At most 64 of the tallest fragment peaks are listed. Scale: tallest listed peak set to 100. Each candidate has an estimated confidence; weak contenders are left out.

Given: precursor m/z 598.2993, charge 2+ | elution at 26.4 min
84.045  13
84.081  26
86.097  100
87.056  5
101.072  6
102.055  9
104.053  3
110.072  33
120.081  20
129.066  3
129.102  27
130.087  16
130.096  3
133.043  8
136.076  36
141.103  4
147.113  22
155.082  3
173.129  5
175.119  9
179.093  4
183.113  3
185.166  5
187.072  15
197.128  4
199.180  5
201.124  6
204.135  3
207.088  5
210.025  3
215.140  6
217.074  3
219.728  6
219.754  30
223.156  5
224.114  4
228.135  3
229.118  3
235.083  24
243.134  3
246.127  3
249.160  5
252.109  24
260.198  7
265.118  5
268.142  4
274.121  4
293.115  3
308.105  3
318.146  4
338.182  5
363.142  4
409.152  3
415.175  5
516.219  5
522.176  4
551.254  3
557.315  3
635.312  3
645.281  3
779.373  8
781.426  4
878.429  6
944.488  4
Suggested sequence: NHYTFC(cam)LLK
Probability correct: 0.98
Alternatives: none
Molecular formula: C55H82N14O14S; Theoretical neutral mass: 1194.5856 Da; Cleavages seen: 5 of 8; Stretches of unproven order: N1-H2, F5-L7
Marked peaks:
- y1, 147.113
- y2, 260.198
- y6, 781.426
- y7, 944.488
- b2, 252.109
- b3, 415.175
- b4, 516.219
- y1-H2O, 129.102
- y1-NH3, 130.087
- b2-NH3, 235.083
- b5-H2O, 645.281
- a1, 87.056
- a2, 224.114
- C(cam)L-CO internal, 246.127
- YT internal, 265.118
- C(cam)L internal, 274.121
- FC(cam) internal, 308.105
- TFC(cam) internal, 409.152
- imm. K-NH3, 84.081
- imm. L/I, 86.097
- imm. H, 110.072
- imm. F, 120.081
- imm. C(cam), 133.043
- imm. Y, 136.076

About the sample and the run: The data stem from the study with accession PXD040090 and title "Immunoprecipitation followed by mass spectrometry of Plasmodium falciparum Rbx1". The sample material stems from Plasmodium falciparum 3D7. Recorded for this sample: genotype: episomal PfRbx1-myc expression; treatment: Myc-Trap immunoprecipitation; extract: anti-Myc immunoprecipitate eluate. Proteolysis: trypsin. These are HCD spectra acquired on Q Exactive HF.